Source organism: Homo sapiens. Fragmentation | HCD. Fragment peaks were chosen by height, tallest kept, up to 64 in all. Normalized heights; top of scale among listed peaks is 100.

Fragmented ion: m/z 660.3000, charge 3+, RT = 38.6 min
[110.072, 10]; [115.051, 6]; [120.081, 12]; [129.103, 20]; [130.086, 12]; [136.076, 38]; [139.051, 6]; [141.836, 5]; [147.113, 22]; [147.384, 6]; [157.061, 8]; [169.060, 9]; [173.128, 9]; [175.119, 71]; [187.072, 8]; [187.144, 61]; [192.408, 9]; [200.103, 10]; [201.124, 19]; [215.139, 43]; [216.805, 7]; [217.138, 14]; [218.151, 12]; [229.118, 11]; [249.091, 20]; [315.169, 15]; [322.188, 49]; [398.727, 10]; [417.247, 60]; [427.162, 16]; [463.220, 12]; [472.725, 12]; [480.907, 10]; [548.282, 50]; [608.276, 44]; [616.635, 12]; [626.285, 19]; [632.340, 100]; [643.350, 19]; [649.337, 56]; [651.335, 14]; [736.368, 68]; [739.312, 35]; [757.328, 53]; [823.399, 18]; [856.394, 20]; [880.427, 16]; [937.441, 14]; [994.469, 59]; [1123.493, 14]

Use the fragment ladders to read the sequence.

The neutral mass is 1977.878 Da for the 3+ precursor at m/z 660.3000.

Stepping through the y ions from the C-terminus, beginning from water plus a proton (19.018):
y1 147.113: +128.095 = K
y2 218.151: +71.038 = A
y4 417.247: +199.096 = possibly A + Q (order not shown)
y5 548.282: +131.035 = M
y6 649.337: +101.055 = T
y7 736.368: +87.031 = S
y8 823.399: +87.031 = S
y9 880.427: +57.028 = G
y10 937.441: +57.014 = G
y11 994.469: +57.028 = G
y12 1123.493: +129.024 = E
The whole peptide (MH+) lies 855.39 above the last y ion, matching an unassigned stretch

In the b series, reading runs from the N-terminus and begins at a proton (1.007):
b2 215.139: +214.132 = possibly L/I + T (order not shown)
b4 463.220: +248.081 = possibly M(+15.99) + T (order not shown)
b5 626.285: +163.065 = Y
b6 757.328: +131.043 = M
b7 856.394: +99.066 = V

Putting the steps together: <214.132><248.081>YMVEGGGSSTM<199.096>AK. This is not a full sequence.

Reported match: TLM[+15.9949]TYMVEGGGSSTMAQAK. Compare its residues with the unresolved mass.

TL accounts for the 214.132 gap (calc. 214.132).
M[+15.9949]T accounts for the 248.081 gap (calc. 248.083).
AQ accounts for the 199.096 gap (calc. 199.096).
Its calculated mass is 1977.885 Da, and the precursor gives 1977.878.

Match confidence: 0.90
Explained peaks: 115.051 is int. GG | 129.103 is y1-H2O | 130.086 is y1-NH3 | 136.076 is imm(Y) | 147.113 is y1 | 169.060 is int. EG-H2O | 187.072 is int. EG | 187.144 is a2 | 200.103 is int. AQ | 201.124 is y2-NH3 | 215.139 is b2 | 218.151 is y2 | 229.118 is int. VE | 249.091 is int. M[+15.9949]T | 417.247 is y4 | 463.220 is b4 | 548.282 is y5 | 608.276 is b5-H2O | 626.285 is b5 | 649.337 is y6 | 736.368 is y7 | 739.312 is b6-H2O | 757.328 is b6 | 823.399 is y8 | 856.394 is b7 | 880.427 is y9 | 937.441 is y10 | 994.469 is y11 | 1123.493 is y12